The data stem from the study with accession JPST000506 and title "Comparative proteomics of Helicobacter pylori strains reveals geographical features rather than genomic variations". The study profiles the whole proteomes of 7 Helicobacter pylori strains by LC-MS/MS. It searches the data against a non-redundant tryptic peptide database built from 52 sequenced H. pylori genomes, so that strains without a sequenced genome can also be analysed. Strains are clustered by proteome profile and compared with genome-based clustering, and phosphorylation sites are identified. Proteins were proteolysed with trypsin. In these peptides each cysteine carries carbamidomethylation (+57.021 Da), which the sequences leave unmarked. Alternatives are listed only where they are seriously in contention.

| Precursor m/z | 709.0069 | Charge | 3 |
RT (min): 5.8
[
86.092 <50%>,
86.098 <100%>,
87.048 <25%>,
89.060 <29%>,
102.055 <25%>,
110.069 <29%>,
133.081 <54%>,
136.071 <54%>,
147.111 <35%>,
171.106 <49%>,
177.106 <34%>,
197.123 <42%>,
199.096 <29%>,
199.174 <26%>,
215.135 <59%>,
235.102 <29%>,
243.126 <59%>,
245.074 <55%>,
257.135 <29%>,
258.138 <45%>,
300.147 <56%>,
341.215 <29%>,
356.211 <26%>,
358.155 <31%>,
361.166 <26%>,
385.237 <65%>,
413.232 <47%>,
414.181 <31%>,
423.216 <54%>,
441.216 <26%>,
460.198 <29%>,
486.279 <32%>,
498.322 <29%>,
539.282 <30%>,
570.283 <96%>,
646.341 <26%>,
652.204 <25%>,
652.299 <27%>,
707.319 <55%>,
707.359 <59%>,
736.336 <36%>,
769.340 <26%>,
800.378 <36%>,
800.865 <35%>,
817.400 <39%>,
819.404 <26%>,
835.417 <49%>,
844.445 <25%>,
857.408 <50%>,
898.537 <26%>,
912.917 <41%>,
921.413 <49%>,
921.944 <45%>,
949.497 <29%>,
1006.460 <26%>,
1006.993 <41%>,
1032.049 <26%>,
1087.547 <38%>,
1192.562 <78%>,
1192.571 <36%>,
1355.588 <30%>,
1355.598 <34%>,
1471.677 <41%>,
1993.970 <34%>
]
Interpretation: LGIEIEDYDELQHFFEK
Estimated confidence: 50%
Runners-up: IGIEIEDYDELQHFFEK, probability 50%
Leucine and isoleucine cannot be told apart here.
Neutral mass: 2123.999 Da
Assignments, assuming the first:
86.098 → imm(L/I)
102.055 → imm(E)
110.069 → imm(H)
147.111 → y1
413.232 → b4
423.216 → y3
539.282 → y8²⁺
570.283 → y4
652.299 → y15³⁺
707.359 → y5
817.400 → y6-H2O
835.417 → y6
912.917 → y14-NH3²⁺
921.413 → y14²⁺
1006.460 → y16²⁺
1192.562 → y9